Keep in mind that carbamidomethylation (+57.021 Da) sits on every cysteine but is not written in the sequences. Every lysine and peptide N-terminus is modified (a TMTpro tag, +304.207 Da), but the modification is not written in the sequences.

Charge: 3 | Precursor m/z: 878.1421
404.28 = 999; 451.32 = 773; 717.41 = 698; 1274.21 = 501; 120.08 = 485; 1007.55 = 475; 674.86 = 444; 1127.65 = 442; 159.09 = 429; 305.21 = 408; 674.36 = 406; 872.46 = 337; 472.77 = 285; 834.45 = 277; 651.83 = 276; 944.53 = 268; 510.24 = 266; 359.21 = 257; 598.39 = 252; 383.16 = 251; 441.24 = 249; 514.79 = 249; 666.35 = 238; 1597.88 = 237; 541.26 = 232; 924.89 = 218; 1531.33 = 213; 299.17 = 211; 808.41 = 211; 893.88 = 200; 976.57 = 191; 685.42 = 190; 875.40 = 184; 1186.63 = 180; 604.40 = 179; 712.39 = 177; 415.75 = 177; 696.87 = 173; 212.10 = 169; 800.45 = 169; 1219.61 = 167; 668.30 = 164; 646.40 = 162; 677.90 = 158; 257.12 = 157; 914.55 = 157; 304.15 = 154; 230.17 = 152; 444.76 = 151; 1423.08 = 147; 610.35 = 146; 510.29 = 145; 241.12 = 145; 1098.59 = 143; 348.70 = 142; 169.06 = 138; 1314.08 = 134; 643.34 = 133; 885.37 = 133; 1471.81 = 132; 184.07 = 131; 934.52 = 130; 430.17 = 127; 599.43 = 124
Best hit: VPTDINFANAVSDALDSFK
Posterior probability: 0.90
Modified residues: only the fixed ones | Formula: C106[13C]14H188N24[15N]4O37 | Error: +0.1 ppm | From protein: Glycerophosphocholine cholinephosphodiesterase ENPP6 (ENPP6, Q6UWR7) | Species: Homo sapiens | Neutral mass: 2631.404 Da | Cleavage: one end was not made by the enzyme | Stretches of unproven order: P2-D4, I5-N6, F7-V11, S12-L15
Explained peaks: 404.28 = b1, 451.32 = y1, 717.41 = b4, 120.08 = immonium F, 305.21 = tag ion, 872.46 = precursor-NH3(3+), 944.53 = b6, 598.39 = y2, 541.26 = internal PTDIN, 685.42 = y3, 1186.63 = y8, 800.45 = y4, 257.12 = internal ANA

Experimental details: Sampled organism(s): Homo sapiens. Sample details: run type: fraction series; material: spinal cord tissue; extract: high-pH reversed-phase peptide fraction; fraction: 05. Digestion was done with trypsin. Acquisition details: instrument Orbitrap Astral, fragmentation HCD.